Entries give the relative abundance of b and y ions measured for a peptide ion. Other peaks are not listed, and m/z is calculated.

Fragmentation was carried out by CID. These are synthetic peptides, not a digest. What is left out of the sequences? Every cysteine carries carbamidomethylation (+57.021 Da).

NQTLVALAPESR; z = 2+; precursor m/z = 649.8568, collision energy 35
#1 243.109 75 "b2"
#2 262.151 34 "y2"
#3 336.687 1 "y6(2+)"
#4 344.156 37 "b3"
#5 372.206 2 "y7(2+)"
#6 391.194 6 "y3"
#7 457.241 93 "b4"
#8 478.282 4 "y9(2+)"
#9 488.246 1000 "y4"
#10 556.309 224 "b5"
#11 559.283 807 "y5"
#12 627.346 160 "b6"
#13 672.367 303 "y6"
#14 740.430 376 "b7"
#15 743.405 536 "y7"
#16 811.467 627 "b8"
#17 842.473 566 "y8"
#18 908.520 6 "b9"
#19 955.557 126 "y9"
#20 1037.563 17 "b10"
#21 1056.605 173 "y10"
#22 1124.595 7 "b11"
#23 1184.663 1 "y11"

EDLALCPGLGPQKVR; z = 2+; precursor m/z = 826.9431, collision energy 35
#1 245.077 7 "b2"
#2 274.187 15 "y2"
#3 358.161 34 "b3"
#4 399.253 7 "y7(2+)"
#5 402.282 11 "y3"
#6 429.198 48 "b4"
#7 476.290 46 "y9(2+)"
#8 530.341 10 "y4"
#9 542.282 55 "b5"
#10 556.306 101 "y10(2+)"
#11 612.848 95 "y11(2+)"
#12 627.394 53 "y5"
#13 648.366 75 "y12(2+)"
#14 684.415 226 "y6"
#15 690.353 8 "b13(2+)"
#16 702.313 73 "b6"
#17 704.908 556 "y13(2+)"
#18 739.887 3 "b14(2+)"
#19 762.422 78 "y14(2+)"
#20 797.499 50 "y7"
#21 799.365 34 "b7"
#22 854.521 51 "y8"
#23 856.387 9 "b8"
#24 951.573 1000 "y9"
#25 969.471 25 "b9"
#26 1026.492 13 "b10"
#27 1111.604 368 "y10"
#28 1123.545 5 "b11"
#29 1224.688 98 "y11"
#30 1251.604 3 "b12"
#31 1295.725 28 "y12"
#32 1379.699 7 "b13"
#33 1408.809 7 "y13"
#34 1478.767 37 "b14"
#35 1523.836 4 "y14"

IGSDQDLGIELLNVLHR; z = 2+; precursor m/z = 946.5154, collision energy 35
#1 312.178 174 "y2"
#2 373.172 55 "b4"
#3 425.262 410 "y3"
#4 497.296 11 "y8(2+)"
#5 501.230 71 "b5"
#6 524.330 190 "y4"
#7 582.348 65 "y10(2+)"
#8 616.257 287 "b6"
#9 638.373 689 "y5"
#10 638.890 689 "y11(2+)"
#11 696.404 26 "y12(2+)"
#12 729.341 133 "b7"
#13 751.457 708 "y6"
#14 786.363 125 "b8"
#15 817.947 30 "y14(2+)"
#16 859.460 34 "b16(2+)"
#17 864.541 561 "y7"
#18 889.973 14 "y16(2+)"
#19 899.447 162 "b9"
#20 993.584 1000 "y8"
#21 1028.490 112 "b10"
#22 1106.668 253 "y9"
#23 1141.573 97 "b11"
#24 1163.690 881 "y10"
#25 1254.658 67 "b12"
#26 1276.774 392 "y11"
#27 1368.701 35 "b13"
#28 1391.801 111 "y12"
#29 1467.769 81 "b14"
#30 1519.859 15 "y13"
#31 1580.853 24 "b15"
#32 1634.886 5 "y14"
#33 1717.912 34 "b16"
#34 1721.918 9 "y15"
#35 1778.940 1 "y16"

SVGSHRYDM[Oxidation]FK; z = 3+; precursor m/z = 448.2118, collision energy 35
#1 147.113 3 "y1"
#2 187.108 41 "b2"
#3 221.112 1 "y3(2+)"
#4 234.614 1 "b5(2+)"
#5 244.129 2 "b3"
#6 278.625 1 "y4(2+)"
#7 294.181 1 "y2"
#8 312.664 4 "b6(2+)"
#9 331.161 1 "b4"
#10 360.157 1 "y5(2+)"
#11 394.196 2 "b7(2+)"
#12 438.208 13 "y6(2+)"
#13 441.217 8 "y3"
#14 451.709 1 "b8(2+)"
#15 468.220 1 "b5"
#16 506.737 9 "y7(2+)"
#17 525.227 2 "b9(2+)"
#18 550.253 13 "y8(2+)"
#19 556.244 1 "y4"
#20 578.764 1000 "y9(2+)"
#21 598.761 4 "b10(2+)"
#22 628.298 7 "y10(2+)"
#23 719.307 2 "y5"
#24 787.385 1 "b7"
#25 875.408 1 "y6"
#26 902.411 1 "b8"
#27 1012.467 1 "y7"

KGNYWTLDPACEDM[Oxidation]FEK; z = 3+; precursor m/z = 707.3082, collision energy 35
#1 212.116 1 "y3(2+)"
#2 232.119 1 "b4(2+)"
#3 276.155 13 "y2"
#4 285.633 2 "y4(2+)"
#5 300.167 5 "b3"
#6 325.158 2 "b5(2+)"
#7 343.147 3 "y5(2+)"
#8 375.682 5 "b6(2+)"
#9 407.668 11 "y6(2+)"
#10 423.224 59 "y3"
#11 432.224 5 "b7(2+)"
#12 463.230 35 "b4"
#13 487.683 163 "y7(2+)"
#14 489.738 64 "b8(2+)"
#15 523.202 12 "y8(2+)"
#16 538.264 76 "b9(2+)"
#17 570.259 28 "y4"
#18 571.728 1000 "y9(2+)"
#19 573.783 105 "b10(2+)"
#20 629.242 188 "y10(2+)"
#21 649.309 73 "b5"
#22 653.798 161 "b11(2+)"
#23 685.286 175 "y5"
#24 685.784 175 "y11(2+)"
#25 718.319 39 "b12(2+)"
#26 736.308 58 "y12(2+)"
#27 750.357 73 "b6"
#28 814.329 210 "y6"
#29 829.347 33 "y13(2+)"
#30 849.350 59 "b14(2+)"
#31 863.441 124 "b7"
#32 910.879 5 "y14(2+)"
#33 922.885 53 "b15(2+)"
#34 967.900 2 "y15(2+)"
#35 974.359 316 "y7"
#36 978.468 558 "b8"
#37 987.406 363 "b16(2+)"
#38 996.411 17 "y16(2+)"
#39 1045.396 32 "y8"
#40 1075.521 5 "b9"
#41 1142.449 105 "y9"
#42 1146.558 111 "b10"
#43 1257.476 29 "y10"
#44 1306.589 7 "b11"
#45 1370.560 2 "y11"
#46 1435.631 1 "b12"
#47 1471.608 1 "y12"
#48 1550.658 1 "b13"
#49 1657.687 1 "y13"

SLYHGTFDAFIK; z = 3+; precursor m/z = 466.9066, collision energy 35
#1 147.113 2 "y1"
#2 201.123 83 "b2"
#3 204.136 1 "y3(2+)"
#4 239.655 2 "y4(2+)"
#5 251.126 2 "b4(2+)"
#6 260.197 4 "y2"
#7 279.637 2 "b5(2+)"
#8 297.168 5 "y5(2+)"
#9 330.161 10 "b6(2+)"
#10 364.187 1 "b3"
#11 370.703 24 "y6(2+)"
#12 403.695 9 "b7(2+)"
#13 407.265 22 "y3"
#14 421.226 5 "y7(2+)"
#15 449.737 4 "y8(2+)"
#16 461.209 16 "b8(2+)"
#17 478.302 35 "y4"
#18 496.727 7 "b9(2+)"
#19 501.246 4 "b4"
#20 518.267 8 "y9(2+)"
#21 558.267 2 "b5"
#22 570.261 5 "b10(2+)"
#23 593.329 58 "y5"
#24 599.798 1000 "y10(2+)"
#25 626.803 2 "b11(2+)"
#26 656.340 35 "y11(2+)"
#27 659.315 16 "b6"
#28 740.398 23 "y6"
#29 806.383 6 "b7"
#30 841.445 1 "y7"
#31 898.467 21 "y8"
#32 921.410 2 "b8"
#33 992.447 2 "b9"
#34 1035.526 1 "y9"
#35 1139.516 2 "b10"

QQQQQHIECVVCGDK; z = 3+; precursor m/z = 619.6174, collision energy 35
#1 240.100 323 "y4(2+)"
#2 257.124 136 "b2"
#3 262.140 31 "y2"
#4 289.634 50 "y5(2+)"
#5 319.161 134 "y3"
#6 339.168 30 "y6(2+)"
#7 385.183 96 "b3"
#8 389.683 40 "b6(2+)"
#9 419.183 114 "y7(2+)"
#10 446.225 67 "b7(2+)"
#11 479.192 480 "y4"
#12 483.705 52 "y8(2+)"
#13 510.746 75 "b8(2+)"
#14 513.242 45 "b4"
#15 540.247 126 "y9(2+)"
#16 578.260 616 "y5"
#17 590.762 79 "b9(2+)"
#18 608.776 1000 "y10(2+)"
#19 640.296 33 "b10(2+)"
#20 641.300 21 "b5"
#21 672.805 600 "y11(2+)"
#22 677.329 328 "y6"
#23 689.830 35 "b11(2+)"
#24 736.835 632 "y12(2+)"
#25 778.359 42 "b6"
#26 800.864 531 "y13(2+)"
#27 837.359 652 "y7"
#28 855.870 110 "b14(2+)"
#29 864.893 29 "y14(2+)"
#30 891.443 12 "b7"
#31 966.402 746 "y8"
#32 1020.486 7 "b8"
#33 1079.486 231 "y9"
#34 1180.516 5 "b9"
#35 1216.545 29 "y10"
#36 1279.585 1 "b10"
#37 1344.604 6 "y11"
#38 1378.653 3 "b11"

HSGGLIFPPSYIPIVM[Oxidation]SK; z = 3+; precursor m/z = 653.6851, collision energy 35
#1 225.098 1 "b2"
#2 234.145 3 "y2"
#3 282.120 6 "b3"
#4 283.158 3 "b6(2+)"
#5 297.170 1 "y5(2+)"
#6 339.141 2 "b4"
#7 345.696 130 "y6(2+)"
#8 356.692 24 "b7(2+)"
#9 381.180 10 "y3"
#10 402.238 15 "y7(2+)"
#11 405.219 46 "b8(2+)"
#12 452.225 5 "b5"
#13 453.745 8 "b9(2+)"
#14 480.249 23 "y4"
#15 483.770 8 "y8(2+)"
#16 497.261 7 "b10(2+)"
#17 527.286 11 "y9(2+)"
#18 565.309 95 "b6"
#19 575.812 14 "y10(2+)"
#20 578.793 73 "b11(2+)"
#21 593.333 20 "y5"
#22 624.339 1000 "y11(2+)"
#23 635.335 683 "b12(2+)"
#24 683.861 13 "b13(2+)"
#25 690.385 405 "y6"
#26 712.378 550 "b7"
#27 740.403 18 "b14(2+)"
#28 754.415 11 "y13(2+)"
#29 789.938 37 "b15(2+)"
#30 803.470 54 "y7"
#31 809.430 6 "b8"
#32 839.468 2 "y15(2+)"
#33 906.483 7 "b9"
#34 911.495 2 "y17(2+)"
#35 966.533 19 "y8"
#36 993.515 5 "b10"
#37 1053.565 8 "y9"
#38 1150.618 50 "y10"
#39 1156.579 39 "b11"
#40 1247.670 12 "y11"
#41 1269.663 28 "b12"
#42 1394.739 1 "y12"

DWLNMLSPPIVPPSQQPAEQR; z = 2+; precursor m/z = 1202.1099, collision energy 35
#1 415.198 2 "b3"
#2 432.220 2 "y3"
#3 503.257 3 "y4"
#4 529.241 3 "b4"
#5 569.286 7 "y10(2+)"
#6 600.310 45 "y5"
#7 660.281 17 "b5"
#8 728.369 29 "y6"
#9 772.415 92 "y14(2+)"
#10 773.365 57 "b6"
#11 856.427 8 "y7"
#12 860.397 92 "b7"
#13 872.473 8 "y16(2+)"
#14 937.993 6 "y17(2+)"
#15 943.459 15 "y8"
#16 957.450 7 "b8"
#17 995.015 10 "y18(2+)"
#18 1040.512 12 "y9"
#19 1051.557 6 "y19(2+)"
#20 1054.503 3 "b9"
#21 1137.565 1000 "y10"
#22 1144.596 7 "y20(2+)"
#23 1167.587 74 "b10"
#24 1236.633 117 "y11"
#25 1266.655 373 "b11"
#26 1349.717 2 "y12"
#27 1363.708 3 "b12"
#28 1446.770 20 "y13"
#29 1543.823 390 "y14"
#30 1547.793 6 "b14"
#31 1630.855 115 "y15"
#32 1675.851 7 "b15"
#33 1743.939 15 "y16"
#34 1803.910 27 "b16"
#35 1874.979 1 "y17"
#36 1900.963 3 "b17"
#37 1972.000 3 "b18"
#38 1989.022 1 "y18"

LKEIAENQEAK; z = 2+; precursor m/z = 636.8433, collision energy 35
#1 218.150 57 "y2"
#2 242.186 171 "b2"
#3 278.179 2 "b5(2+)"
#4 347.193 29 "y3"
#5 371.229 249 "b3"
#6 395.190 12 "y7(2+)"
#7 451.733 32 "y8(2+)"
#8 475.251 26 "y4"
#9 484.313 177 "b4"
#10 516.254 16 "y9(2+)"
#11 528.272 35 "b9(2+)"
#12 555.350 122 "b5"
#13 563.791 15 "b10(2+)"
#14 580.301 333 "y10(2+)"
#15 589.294 222 "y5"
#16 684.393 99 "b6"
#17 718.337 269 "y6"
#18 789.374 685 "y7"
#19 798.436 31 "b7"
#20 902.458 619 "y8"
#21 926.494 25 "b8"
#22 1031.500 1000 "y9"
#23 1055.537 172 "b9"
#24 1126.574 118 "b10"
#25 1159.595 5 "y10"

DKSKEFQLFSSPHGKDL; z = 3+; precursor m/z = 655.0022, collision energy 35
#1 188.116 9 "y3(2+)"
#2 230.132 32 "b4(2+)"
#3 244.129 84 "b2"
#4 247.129 81 "y2"
#5 285.156 79 "y5(2+)"
#6 331.161 41 "b3"
#7 333.682 96 "y6(2+)"
#8 368.187 369 "b6(2+)"
#9 375.224 61 "y3"
#10 377.198 61 "y7(2+)"
#11 420.714 106 "y8(2+)"
#12 432.217 208 "b7(2+)"
#13 432.245 208 "y4"
#14 459.256 51 "b4"
#15 488.759 204 "b8(2+)"
#16 494.248 199 "y9(2+)"
#17 562.293 314 "b9(2+)"
#18 569.304 201 "y5"
#19 588.299 189 "b5"
#20 605.809 1000 "b10(2+)"
#21 614.820 255 "y11(2+)"
#22 649.325 232 "b11(2+)"
#23 666.357 259 "y6"
#24 688.354 114 "y12(2+)"
#25 697.851 76 "b12(2+)"
#26 735.367 94 "b6"
#27 753.389 292 "y7"
#28 766.381 258 "b13(2+)"
#29 794.891 132 "b14(2+)"
#30 816.923 326 "y14(2+)"
#31 840.421 632 "y8"
#32 858.939 493 "b15(2+)"
#33 860.439 707 "y15(2+)"
#34 863.426 119 "b7"
#35 924.486 74 "y16(2+)"
#36 976.510 130 "b8"
#37 987.489 394 "y9"
#38 1100.573 112 "y10"
#39 1123.578 58 "b9"
#40 1210.610 18 "b10"
#41 1228.632 5 "y11"
#42 1297.642 20 "b11"
#43 1375.700 22 "y12"

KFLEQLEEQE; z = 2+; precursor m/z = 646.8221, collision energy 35
#1 276.119 189 "y2"
#2 276.171 189 "b2"
#3 380.224 7 "b6(2+)"
#4 389.255 219 "b3"
#5 405.162 126 "y3"
#6 444.745 48 "b7(2+)"
#7 509.266 185 "b8(2+)"
#8 518.297 416 "b4"
#9 534.204 180 "y4"
#10 573.295 661 "b9(2+)"
#11 646.356 3 "b5"
#12 759.440 754 "b6"
#13 775.347 224 "y6"
#14 888.483 1000 "b7"
#15 904.389 211 "y7"
#16 1017.474 734 "y8"
#17 1017.525 734 "b8"
#18 1145.584 387 "b9"
#19 1164.542 6 "y9"